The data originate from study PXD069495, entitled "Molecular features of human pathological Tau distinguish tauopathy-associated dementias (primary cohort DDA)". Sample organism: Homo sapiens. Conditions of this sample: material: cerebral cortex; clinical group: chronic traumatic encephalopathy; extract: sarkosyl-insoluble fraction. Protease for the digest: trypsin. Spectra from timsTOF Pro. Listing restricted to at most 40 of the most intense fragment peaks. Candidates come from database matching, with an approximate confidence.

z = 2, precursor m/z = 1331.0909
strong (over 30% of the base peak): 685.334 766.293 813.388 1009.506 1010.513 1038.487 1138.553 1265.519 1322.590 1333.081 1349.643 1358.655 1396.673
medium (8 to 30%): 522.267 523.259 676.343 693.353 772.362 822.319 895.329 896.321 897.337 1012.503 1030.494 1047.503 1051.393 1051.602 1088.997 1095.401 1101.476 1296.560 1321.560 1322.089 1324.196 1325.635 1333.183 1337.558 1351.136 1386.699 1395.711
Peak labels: no ion series assigned
Proposed peptide: unknown
Observed mass: 2660.167 Da